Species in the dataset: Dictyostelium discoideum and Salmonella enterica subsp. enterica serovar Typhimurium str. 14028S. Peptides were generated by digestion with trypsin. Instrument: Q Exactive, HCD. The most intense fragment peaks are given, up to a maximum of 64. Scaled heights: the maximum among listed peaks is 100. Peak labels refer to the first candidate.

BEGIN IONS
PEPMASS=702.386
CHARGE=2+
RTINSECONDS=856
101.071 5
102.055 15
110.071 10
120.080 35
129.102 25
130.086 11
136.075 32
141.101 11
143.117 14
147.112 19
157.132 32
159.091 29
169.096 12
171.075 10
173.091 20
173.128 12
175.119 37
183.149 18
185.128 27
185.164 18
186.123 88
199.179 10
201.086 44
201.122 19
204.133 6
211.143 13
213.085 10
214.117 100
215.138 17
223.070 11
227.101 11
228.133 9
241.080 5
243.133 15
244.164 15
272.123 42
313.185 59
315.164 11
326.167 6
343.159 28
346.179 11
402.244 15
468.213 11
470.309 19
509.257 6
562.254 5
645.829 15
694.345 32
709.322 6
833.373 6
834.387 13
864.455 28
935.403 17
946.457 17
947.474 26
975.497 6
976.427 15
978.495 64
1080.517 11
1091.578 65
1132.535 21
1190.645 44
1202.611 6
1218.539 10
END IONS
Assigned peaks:
ion	m/z
y1 +R	175.119
y4 +AGV	402.244
y6 +YE	694.345
y8 +GI	864.455
y9 +N	978.495
y10 +I	1091.578
y11 +V	1190.645
b2 +NV	214.117
b3 +V	313.185
a2	186.123
int. EA-CO	173.091
int. EA	201.086
int. IN	228.133
imm(E)	102.055
imm(Y)	136.075
Match: NVVINGIYEAGVR
ID confidence: firm, 99%
Lower-ranked matches: -
Modified residues: none | Elemental formula: C62H102N18O19 | Calculated mass: 1402.7569 Da | Intensity explained: 47% | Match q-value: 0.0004 | Source protein: Cytochrome b (cytB, Q37311) | Residues: 7-19 | Species: Dictyostelium discoideum | Observed mass: 1402.757 Da